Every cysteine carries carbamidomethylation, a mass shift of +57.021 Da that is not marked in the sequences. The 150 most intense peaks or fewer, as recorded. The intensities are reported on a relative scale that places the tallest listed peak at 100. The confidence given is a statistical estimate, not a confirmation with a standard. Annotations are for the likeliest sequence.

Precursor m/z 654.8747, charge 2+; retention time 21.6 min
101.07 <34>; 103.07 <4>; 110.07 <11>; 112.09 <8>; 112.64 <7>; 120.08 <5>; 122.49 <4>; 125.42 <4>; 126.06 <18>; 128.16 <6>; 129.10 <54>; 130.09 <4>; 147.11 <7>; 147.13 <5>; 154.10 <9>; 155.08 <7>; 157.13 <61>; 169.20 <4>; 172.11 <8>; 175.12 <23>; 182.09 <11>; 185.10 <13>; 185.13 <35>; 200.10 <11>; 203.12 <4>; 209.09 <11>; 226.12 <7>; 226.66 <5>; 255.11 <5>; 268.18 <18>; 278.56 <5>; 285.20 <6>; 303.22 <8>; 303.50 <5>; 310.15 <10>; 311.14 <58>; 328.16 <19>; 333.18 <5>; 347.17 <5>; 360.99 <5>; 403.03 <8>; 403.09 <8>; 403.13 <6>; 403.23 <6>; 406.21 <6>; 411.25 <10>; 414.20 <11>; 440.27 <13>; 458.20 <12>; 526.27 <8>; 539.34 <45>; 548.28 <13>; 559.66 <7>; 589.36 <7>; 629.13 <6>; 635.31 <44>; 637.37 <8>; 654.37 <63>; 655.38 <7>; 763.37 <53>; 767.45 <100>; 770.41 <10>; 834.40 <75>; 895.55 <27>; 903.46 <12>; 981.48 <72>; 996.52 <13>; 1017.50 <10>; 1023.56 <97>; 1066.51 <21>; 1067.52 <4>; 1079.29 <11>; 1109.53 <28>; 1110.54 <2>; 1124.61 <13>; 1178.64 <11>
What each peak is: y1 +K 147.11 | y2 +R 303.22 | y3 +H 440.27 | y4 +V 539.34 | y6 +LD 767.45 | y7 +K 895.55 | b2 +AL 185.13 | b4 +ND 414.20 | b7 +KLD 770.41 | y1-H2O 129.10 | y1-NH3 130.09 | y2-H2O 285.20 | b6-H2O 637.37 | a2 157.13 | imm(H) 110.07 | imm(R-NH3) 112.09
Best candidate: ALNDKLDVHRK
Reliability: high
Competing matches: -
PTMs: none
Mass error: +3.0 ppm
Intensity explained: 30%
Cleavages seen: 7 of 10
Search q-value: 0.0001

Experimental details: The sample was obtained from Schistosoma mansoni. Sample conditions: material: esophageal fragment; time: adult, 45 days after mouse infection. The protease used was trypsin.